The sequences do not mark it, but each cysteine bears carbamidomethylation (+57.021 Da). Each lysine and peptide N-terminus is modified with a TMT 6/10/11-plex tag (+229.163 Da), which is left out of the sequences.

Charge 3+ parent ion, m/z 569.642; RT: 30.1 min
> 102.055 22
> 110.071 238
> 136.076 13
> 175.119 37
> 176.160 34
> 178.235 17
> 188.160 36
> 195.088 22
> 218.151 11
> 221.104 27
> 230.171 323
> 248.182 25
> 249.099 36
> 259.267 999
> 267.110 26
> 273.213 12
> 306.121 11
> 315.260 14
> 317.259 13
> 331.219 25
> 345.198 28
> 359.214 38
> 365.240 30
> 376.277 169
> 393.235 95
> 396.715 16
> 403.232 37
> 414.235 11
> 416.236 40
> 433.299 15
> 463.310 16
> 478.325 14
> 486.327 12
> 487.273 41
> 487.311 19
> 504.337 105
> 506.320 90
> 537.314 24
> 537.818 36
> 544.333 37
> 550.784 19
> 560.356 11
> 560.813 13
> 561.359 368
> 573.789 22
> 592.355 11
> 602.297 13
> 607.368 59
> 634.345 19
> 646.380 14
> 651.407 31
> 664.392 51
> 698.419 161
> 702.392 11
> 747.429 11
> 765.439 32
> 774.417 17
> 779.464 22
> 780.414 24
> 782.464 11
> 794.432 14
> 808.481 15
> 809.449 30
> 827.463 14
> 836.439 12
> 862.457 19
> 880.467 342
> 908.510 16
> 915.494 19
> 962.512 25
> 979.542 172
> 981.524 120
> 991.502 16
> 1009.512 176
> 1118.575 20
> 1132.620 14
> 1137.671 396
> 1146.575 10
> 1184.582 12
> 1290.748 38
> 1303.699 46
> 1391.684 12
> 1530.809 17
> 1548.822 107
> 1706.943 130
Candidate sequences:
#1 YLTGTDEHGQK (very high)
Modifications: only the fixed ones; Theoretical neutral mass: 1705.9041 Da; From protein: Methionine--tRNA ligase (metG, P37465); Location: 48-58; Taxon: Bacillus subtilis; Precursor neutral mass: 1705.904 Da; Order not fixed by the main ion series: none
Marked peaks:
102.06	Imm-E
110.07	Imm-H
136.08	Imm-Y
230.17	intact tag
365.24	a1
376.28	y1
393.24	b1
414.24	y5^2
478.33	a2
486.33	y2-18
487.31	y2-17
504.34	y2
506.32	b2
544.33	y3-17
550.78	y8^2
561.36	y3
573.79	b8^2
602.30	b9^2
607.37	b3
646.38	b4-18
664.39	b4
698.42	y4
747.43	b5-18
765.44	b5
809.45	y5-18
827.46	y5
862.46	b6-18
880.47	b6
991.50	b7-18
1009.51	b7
1118.58	a8
1146.58	b8
1184.58	y9-17

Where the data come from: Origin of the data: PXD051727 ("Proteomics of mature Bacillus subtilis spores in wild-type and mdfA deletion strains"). Sample species: Bacillus subtilis PY79. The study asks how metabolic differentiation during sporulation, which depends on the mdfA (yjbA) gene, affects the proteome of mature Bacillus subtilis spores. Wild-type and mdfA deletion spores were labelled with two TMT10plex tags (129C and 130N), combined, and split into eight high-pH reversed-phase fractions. Conditions of this sample: strain: PY79; material: mature spores; extract: high pH reversed-phase peptide fraction; fraction: 3. The protease here was trypsin. The instrument in this experiment was Orbitrap Fusion.